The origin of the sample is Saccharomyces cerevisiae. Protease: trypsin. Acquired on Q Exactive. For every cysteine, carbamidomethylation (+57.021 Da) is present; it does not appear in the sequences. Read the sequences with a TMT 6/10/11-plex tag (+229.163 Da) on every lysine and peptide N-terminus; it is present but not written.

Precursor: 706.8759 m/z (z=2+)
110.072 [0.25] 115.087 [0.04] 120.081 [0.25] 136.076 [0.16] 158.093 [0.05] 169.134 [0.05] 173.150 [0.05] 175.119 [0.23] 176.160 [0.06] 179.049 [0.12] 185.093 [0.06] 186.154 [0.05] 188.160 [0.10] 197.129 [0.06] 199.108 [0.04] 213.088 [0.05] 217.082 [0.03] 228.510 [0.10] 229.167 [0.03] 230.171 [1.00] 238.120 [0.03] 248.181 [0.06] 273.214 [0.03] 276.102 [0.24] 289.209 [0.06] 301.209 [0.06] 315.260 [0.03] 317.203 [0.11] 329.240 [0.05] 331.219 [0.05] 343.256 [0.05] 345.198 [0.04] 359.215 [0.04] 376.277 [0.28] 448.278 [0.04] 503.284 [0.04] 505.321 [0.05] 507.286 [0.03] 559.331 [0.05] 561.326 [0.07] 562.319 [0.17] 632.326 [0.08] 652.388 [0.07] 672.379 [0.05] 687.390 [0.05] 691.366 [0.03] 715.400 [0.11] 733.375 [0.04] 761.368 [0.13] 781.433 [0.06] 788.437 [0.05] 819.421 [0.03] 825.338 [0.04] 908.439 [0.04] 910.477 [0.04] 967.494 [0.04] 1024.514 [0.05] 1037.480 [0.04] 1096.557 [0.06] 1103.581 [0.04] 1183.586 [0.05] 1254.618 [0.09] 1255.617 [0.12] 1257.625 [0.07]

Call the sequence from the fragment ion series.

At charge 2+, a precursor m/z of 706.8759 gives a neutral mass of 1411.737 Da.

Here is the y series, read from the C-terminus and starting from water plus a proton (19.018):
y1 376.277: +357.259 = K(+229.16)
y2 505.321: +129.044 = E
y3 652.388: +147.067 = F
y4 781.433: +129.045 = E
y5 910.477: +129.044 = E
y6 1096.557: +186.080 = W
Subtract the last y ion from the whole peptide (MH+): 316.19 = S with the terminal +229.16

With a proton (1.007) as the starting point, the b ladder from the N-terminus reads:
b1 317.203: +316.196 = S with the terminal +229.16
b2 503.284: +186.081 = W
b3 632.326: +129.042 = E
b4 761.368: +129.042 = E
b5 908.439: +147.071 = F
b6 1037.480: +129.041 = E
Spacing between the final b ion and MH+ minus water: 357.25 = K(+229.16)

Matched to SWEEFEK, 1411.739 Da calc.

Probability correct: 99%
Matched peaks:
mz,ion
120.08,imm F
230.17,cleaved tag
289.21,a1
317.20,b1
376.28,y1
503.28,b2
505.32,y2
632.33,b3
652.39,y3
733.38,a4
761.37,b4
781.43,y4
908.44,b5
910.48,y5
1037.48,b6
1096.56,y6